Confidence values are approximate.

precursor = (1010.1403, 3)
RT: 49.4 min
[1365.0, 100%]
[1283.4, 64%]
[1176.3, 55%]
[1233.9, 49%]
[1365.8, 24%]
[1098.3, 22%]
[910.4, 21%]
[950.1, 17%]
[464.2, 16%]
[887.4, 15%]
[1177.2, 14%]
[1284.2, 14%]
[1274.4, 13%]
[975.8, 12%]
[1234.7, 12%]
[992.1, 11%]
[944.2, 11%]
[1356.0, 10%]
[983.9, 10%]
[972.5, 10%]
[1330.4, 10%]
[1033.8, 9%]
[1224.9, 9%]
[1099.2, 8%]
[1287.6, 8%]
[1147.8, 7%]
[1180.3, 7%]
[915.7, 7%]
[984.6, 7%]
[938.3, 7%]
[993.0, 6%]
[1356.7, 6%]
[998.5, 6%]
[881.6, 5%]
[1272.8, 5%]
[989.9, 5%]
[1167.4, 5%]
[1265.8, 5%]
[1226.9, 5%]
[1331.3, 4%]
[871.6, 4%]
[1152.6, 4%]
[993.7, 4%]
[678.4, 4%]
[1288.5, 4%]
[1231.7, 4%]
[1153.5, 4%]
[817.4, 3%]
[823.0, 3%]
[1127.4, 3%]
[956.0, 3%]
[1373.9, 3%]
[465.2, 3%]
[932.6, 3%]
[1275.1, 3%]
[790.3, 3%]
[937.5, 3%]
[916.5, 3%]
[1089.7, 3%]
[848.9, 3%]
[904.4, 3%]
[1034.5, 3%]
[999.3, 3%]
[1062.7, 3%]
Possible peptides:
  NWYVDGVEVHNAKTKPREEQYN(deam)STY: 70%
  NWYVDGVEVHNAKTKPREEQ(deam)YNSTY: 10%
Localization is not certain.
Observed mass: 3027.399 Da
Interpreted peaks for the first candidate:
464.2 → b3
465.2 → b3 isotope
678.4 → b5
871.6 → b15++
887.4 → y7-H2O or b22+++
910.4 → y23+++ or b23-H2O+++
915.7 → y15++
950.1 → b24+++
972.5 → y24+++
983.9 → y16++
1033.8 → y17++
1098.3 → y18++
1147.8 → y19++
1176.3 → y20++
1224.9 → y21-H2O++
1233.9 → y21++
1272.8 → b21++
1274.4 → y22-H2O++
1283.4 → y22++
1287.6 → y10
1288.5 → y10 isotope
1330.4 → b22++
1365.0 → y23++
1373.9 → b23++

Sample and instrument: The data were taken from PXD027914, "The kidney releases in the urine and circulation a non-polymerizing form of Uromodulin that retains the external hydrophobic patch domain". Biological source: Homo sapiens. The sample: method: Orbitrap Fusion Lumos, chymotrypsin digest, CID. The peptides come from proteins digested with chymotrypsin. The method of fragmentation was CID. The fragment scans are low resolution (about ±0.5 m/z).